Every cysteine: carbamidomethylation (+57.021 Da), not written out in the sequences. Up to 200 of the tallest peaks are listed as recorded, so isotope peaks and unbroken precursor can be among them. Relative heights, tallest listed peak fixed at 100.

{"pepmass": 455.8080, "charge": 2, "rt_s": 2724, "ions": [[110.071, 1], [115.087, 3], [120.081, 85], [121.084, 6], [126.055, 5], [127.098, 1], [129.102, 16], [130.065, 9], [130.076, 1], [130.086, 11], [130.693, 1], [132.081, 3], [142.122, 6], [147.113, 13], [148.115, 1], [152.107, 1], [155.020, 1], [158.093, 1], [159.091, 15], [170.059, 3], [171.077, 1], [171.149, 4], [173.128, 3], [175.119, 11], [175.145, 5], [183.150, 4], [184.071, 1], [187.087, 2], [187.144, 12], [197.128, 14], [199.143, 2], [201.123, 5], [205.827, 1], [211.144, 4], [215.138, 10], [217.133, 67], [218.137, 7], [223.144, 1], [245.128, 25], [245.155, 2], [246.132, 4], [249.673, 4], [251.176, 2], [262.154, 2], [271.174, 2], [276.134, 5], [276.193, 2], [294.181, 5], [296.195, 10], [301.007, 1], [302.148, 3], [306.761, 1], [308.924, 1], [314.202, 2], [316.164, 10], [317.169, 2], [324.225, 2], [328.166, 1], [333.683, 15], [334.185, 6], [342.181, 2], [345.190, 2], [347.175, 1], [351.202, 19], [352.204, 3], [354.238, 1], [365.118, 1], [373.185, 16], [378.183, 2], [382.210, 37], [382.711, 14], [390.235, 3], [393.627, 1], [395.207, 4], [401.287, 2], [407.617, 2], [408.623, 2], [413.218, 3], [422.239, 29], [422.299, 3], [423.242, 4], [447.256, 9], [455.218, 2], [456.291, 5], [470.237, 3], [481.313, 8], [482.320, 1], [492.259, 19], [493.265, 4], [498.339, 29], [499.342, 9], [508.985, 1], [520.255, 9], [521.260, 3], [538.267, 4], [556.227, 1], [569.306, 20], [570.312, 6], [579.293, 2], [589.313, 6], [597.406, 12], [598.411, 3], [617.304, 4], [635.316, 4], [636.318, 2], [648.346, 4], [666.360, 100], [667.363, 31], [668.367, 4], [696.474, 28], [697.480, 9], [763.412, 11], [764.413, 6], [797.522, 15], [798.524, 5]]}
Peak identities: 158.093 (y(1)-NH3+); 175.119 (y(1)+); 187.144 (a(2)+); 197.128 (b(2)-H2O+); 215.138 (b(2)+); 249.673 (y(4)++); 271.174 (y(2)-NH3+); 296.195 (b(3)-H2O+); 401.287 (y(3)+); 481.313 (y(4)-NH3+); 482.320 (y(4)-NH3+ isotope); 498.339 (y(4)+); 499.342 (y(4)+ isotope); 597.406 (y(5)+); 598.411 (y(5)+ isotope); 696.474 (y(6)+); 697.480 (y(6)+ isotope); 797.522 (y(7)+); 798.524 (y(7)+ isotope)
Top candidate: ITVVPILR
Probability correct: 0.99
Competing matches: none in contention
Modified residues: none | Formula: C43H79N11O10 | Calculated mass: 909.6011 Da | Precursor mass error: +0.3 ppm | Share of listed intensity explained: 19% | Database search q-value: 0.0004 | Neutral mass: 909.601 Da | Order taken from the database: none

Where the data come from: Protein cleavage by trypsin. MS2 spectra: HCD, acquired on Q Exactive.